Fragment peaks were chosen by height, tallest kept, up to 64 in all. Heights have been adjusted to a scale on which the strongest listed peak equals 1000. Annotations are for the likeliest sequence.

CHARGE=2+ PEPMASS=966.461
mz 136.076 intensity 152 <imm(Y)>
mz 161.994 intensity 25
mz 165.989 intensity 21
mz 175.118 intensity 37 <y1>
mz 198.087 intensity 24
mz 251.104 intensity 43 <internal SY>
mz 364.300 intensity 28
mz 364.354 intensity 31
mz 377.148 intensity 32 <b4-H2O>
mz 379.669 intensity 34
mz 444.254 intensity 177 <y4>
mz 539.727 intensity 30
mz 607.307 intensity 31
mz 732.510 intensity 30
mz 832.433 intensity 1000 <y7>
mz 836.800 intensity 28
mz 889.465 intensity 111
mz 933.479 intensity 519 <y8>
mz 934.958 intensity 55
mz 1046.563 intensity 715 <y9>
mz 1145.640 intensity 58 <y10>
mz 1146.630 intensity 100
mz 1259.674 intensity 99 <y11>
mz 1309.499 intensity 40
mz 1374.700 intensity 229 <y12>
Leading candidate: GSYSYDNVLTPQYPTAR
Certainty: very high, 99%
Could also be: none close
Mods: none; Chemical formula: C86H126N22O29; Cleavages seen: 8 of 16; Measured neutral mass: 1930.907 Da; Order not fixed by the main ion series: G1-Y5, P11-Y13, P14-A16

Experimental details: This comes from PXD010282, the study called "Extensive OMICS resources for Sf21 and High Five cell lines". The study covers Spodoptera frugiperda and Trichoplusia ni. Conditions of this sample: strain: High Five; material: cells; extract: tryptic peptides, high pH reversed-phase prefractionated; method: MaxQuant Andromeda peak list, HCD FTMS. Digested with trypsin. Note that fragments of known charge are reported as if singly charged.